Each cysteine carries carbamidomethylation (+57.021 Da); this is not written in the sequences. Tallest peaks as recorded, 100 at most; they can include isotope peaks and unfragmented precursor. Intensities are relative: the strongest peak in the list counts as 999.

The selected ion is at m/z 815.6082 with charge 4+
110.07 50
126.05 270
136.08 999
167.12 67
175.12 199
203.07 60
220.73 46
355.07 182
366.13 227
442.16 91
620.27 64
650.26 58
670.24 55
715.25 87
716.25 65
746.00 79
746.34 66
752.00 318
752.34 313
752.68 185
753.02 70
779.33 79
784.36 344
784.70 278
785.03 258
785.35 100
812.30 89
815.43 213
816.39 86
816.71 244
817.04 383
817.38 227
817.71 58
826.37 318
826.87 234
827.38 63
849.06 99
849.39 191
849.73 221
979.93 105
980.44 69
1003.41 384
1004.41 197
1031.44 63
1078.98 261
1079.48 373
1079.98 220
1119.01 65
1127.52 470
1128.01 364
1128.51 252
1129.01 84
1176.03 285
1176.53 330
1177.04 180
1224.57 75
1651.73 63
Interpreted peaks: 136.08 imm Y, 1127.52 y21^2+, 1003.41 y9, 1079.48 y20^2+ isotope, 784.36 y22^3+, 1176.53 y22^2+ isotope, 752.00 y21^3+, 826.37 y15^2+, 1176.03 y22^2+, 784.70 y22^3+ isotope, 1078.98 y20^2+, 785.03 y22^3+ 2nd isotope, 826.87 y15^2+ isotope, 366.13 b3, 1079.98 y20^2+ 2nd isotope, 175.12 y1, 1004.41 y9 isotope, 849.39 y24^3+ isotope, 979.93 y18^2+, 785.35 y22^3+ 3rd isotope, 849.06 y24^3+, 442.16 internal DYY, 812.30 b7, 715.25 b6, 779.33 y7, 1224.57 y23^2+, 716.25 b6 isotope, 1119.01 y21-17^2+, 620.27 y11^2+, 1651.73 y15, 203.07 b2, 650.26 y6, 110.07 imm H
Candidates:
1) SDYYDAPPPPPTSGYPSVEHVSHESESGDR: 90%
Modifications: none | Calculated monoisotopic mass: 3258.4014 Da | Error: +0.7 ppm | Matched intensity: 65% | Cleavages seen: 14 of 29 | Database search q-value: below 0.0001 | Measured neutral mass: 3258.404 Da | Order taken from the database: S1-D2, Y4-A6, P11-T12, S13-Y15, P16-E19, H20-V21, S22-H23, S25-D29

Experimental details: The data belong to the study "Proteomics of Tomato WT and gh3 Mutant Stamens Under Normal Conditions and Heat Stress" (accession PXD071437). This sample is of Solanum lycopersicum origin. The peptides come from proteins digested with trypsin. Instrument for these spectra: Q Exactive.